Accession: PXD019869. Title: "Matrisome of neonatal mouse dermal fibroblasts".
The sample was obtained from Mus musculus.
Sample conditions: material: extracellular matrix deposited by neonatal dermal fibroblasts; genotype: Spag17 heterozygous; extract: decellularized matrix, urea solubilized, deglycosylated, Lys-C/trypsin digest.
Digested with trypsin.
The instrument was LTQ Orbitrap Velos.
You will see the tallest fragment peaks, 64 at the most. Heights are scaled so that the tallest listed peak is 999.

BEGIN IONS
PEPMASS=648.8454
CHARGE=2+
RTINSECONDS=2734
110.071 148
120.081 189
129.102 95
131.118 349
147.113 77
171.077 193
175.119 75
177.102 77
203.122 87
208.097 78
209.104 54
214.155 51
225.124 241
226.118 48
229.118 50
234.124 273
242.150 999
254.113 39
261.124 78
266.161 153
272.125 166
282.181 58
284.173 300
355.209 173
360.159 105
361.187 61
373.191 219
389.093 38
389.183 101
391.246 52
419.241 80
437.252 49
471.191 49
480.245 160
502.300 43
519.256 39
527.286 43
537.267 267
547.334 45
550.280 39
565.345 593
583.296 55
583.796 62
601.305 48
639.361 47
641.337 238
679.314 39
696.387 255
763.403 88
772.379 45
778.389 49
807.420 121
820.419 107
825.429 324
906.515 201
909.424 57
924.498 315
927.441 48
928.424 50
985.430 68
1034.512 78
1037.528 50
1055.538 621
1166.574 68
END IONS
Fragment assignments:
b2: 242.15
y9: 1055.54
y5: 565.35
y7: 825.43
y8: 924.50
y2: 284.17
y6: 696.39
b2-NH3: 225.12
b3: 373.19
y3: 355.21
y2-H2O: 266.16
Imm-H: 110.07
y7-H2O: 807.42
internal MVE: 360.16
y1-H2O: 129.10
internal PLAH: 419.24
y1: 147.11
y10-NH3: 1166.57
internal PLA: 282.18
b5-H2O: 583.30
internal AH: 209.10
a2: 214.16
y9-H2O: 1037.53
internal VE: 229.12
b5: 601.31
Peptide matches:
  LQMVEMPLAHK	0.99
Mods: none | Calculated mass: 1295.6730 Da | Precursor mass error: +2.5 ppm | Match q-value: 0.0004 | From protein: Serpin H1 (Serpinh1, P19324) | Protein positions: 252-262 | Protein's organism: Mus musculus | Order not shown by the fragments: L1-Q2, P7-L8